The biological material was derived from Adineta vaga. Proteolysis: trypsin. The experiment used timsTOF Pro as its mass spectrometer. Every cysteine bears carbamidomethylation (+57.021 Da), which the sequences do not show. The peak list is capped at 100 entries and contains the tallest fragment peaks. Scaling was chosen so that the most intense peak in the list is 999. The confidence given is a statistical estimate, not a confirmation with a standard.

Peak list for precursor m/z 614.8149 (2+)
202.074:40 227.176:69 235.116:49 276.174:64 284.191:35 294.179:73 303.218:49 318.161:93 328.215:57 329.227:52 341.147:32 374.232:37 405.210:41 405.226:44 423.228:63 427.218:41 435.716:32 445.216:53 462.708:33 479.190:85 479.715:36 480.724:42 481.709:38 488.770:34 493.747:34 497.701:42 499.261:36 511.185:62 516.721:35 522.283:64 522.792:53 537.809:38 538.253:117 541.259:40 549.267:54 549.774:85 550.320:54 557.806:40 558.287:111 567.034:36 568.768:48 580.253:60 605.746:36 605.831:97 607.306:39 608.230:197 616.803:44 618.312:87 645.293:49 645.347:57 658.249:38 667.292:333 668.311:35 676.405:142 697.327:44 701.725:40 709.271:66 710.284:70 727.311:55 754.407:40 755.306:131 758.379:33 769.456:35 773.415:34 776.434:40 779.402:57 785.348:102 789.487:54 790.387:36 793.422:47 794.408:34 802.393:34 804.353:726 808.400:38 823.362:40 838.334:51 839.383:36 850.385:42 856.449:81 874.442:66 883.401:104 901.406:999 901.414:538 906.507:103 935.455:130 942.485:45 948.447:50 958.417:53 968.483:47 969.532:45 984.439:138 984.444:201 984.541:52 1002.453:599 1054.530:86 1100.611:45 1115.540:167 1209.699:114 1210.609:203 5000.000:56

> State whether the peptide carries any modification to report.
No modification to report.

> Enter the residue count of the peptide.
Length: 10 residues.

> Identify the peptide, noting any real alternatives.
1. ILTPHEDEFK, 0.99

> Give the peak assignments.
[(227.176, "b2"), (294.179, "y2"), (405.210, "y3-H2O"), (423.228, "y3"), (479.190, "int(PHED)"), (538.253, "y4"), (549.267, "y9-H2O 2+"), (608.230, "int(PHEDE)"), (667.292, "y5"), (755.306, "int(PHEDEF)"), (804.353, "y6"), (883.401, "y7-H2O"), (901.406, "y7"), (935.455, "b8"), (984.444, "y8-H2O"), (1002.453, "y8"), (1115.540, "y9")]

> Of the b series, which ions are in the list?
b2 and b8.

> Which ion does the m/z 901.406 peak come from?
The ion observed at m/z 901.406 is y7. It represents the last 7 residues (PHEDEFK), charge 1+.